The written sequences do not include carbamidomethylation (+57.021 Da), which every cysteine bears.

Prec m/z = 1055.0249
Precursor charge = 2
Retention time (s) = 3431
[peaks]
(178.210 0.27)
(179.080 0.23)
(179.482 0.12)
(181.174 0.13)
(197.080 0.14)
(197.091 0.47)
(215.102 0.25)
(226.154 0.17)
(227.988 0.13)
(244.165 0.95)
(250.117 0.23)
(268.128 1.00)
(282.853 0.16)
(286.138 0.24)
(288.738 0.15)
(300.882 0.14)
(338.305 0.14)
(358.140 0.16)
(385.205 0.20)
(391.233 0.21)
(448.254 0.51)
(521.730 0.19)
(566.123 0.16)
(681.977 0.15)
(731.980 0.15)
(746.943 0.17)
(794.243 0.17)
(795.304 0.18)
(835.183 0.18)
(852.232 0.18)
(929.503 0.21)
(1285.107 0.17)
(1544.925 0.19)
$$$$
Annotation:
244.165: y2+
391.233: y3+
448.254: y4+
215.102: b2+
286.138: b3+
385.205: b4+
226.154: y2-H2O+
929.503: y9-CH4SO+
197.091: b2-H2O+
268.128: b3-H2O+
Top candidate: [Acetyl]-ATAVDFDQLLEM[Oxidation]VAVGFPK
Reliability: uncertain, 40%
Other contenders: something else [uncertain, 60%]
Measured neutral mass: 2108.035 Da

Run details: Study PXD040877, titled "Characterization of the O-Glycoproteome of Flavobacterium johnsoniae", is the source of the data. Sample species: Flavobacterium johnsoniae UW101. Sample details: strain: UW101; material: soluble fraction; extract: SDS-PAGE gel bands, trypsin digest. Proteins were subjected to digestion with trypsin. MS used: Orbitrap Fusion Lumos.